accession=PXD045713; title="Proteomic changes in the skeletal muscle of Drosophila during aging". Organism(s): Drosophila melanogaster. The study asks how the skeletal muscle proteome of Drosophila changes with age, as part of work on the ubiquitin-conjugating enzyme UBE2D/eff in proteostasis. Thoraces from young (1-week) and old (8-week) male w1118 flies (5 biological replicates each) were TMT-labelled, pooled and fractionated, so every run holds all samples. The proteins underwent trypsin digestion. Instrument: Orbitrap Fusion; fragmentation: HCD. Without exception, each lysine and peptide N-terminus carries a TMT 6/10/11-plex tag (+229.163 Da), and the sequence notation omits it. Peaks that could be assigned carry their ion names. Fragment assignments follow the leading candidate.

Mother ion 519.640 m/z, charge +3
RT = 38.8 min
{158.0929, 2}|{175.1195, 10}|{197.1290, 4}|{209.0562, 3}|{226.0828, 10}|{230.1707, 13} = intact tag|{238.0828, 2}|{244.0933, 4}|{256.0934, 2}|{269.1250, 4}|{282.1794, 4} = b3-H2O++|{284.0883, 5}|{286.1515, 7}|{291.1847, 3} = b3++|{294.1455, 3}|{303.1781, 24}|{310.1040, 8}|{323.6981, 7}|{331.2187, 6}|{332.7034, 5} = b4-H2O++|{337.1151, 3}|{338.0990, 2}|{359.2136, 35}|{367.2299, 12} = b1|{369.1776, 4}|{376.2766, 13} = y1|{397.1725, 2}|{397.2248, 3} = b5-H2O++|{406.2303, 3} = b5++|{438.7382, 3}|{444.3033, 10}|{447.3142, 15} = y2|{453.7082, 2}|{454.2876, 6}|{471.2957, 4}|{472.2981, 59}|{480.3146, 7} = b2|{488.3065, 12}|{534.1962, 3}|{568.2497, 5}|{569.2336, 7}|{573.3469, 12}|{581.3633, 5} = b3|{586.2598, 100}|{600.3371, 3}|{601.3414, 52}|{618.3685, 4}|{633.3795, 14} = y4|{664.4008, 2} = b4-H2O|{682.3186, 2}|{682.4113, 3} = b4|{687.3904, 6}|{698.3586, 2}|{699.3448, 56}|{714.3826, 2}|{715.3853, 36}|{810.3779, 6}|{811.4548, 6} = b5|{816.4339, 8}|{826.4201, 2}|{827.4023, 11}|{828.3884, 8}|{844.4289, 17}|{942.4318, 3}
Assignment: HLTTEIDAAK
Confidence in the match: probable
Alternatives: none found
Modified residues: only the fixed ones
Molecular formula: C63[13C]8H119N15[15N]2O21
Explained intensity: 15%
Cleavages seen: 8 of 9
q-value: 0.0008
Source protein: Leucine-rich PPR motif-containing protein, mitochondrial (bsf, Q9VJ86)
Precursor neutral mass: 1555.898 Da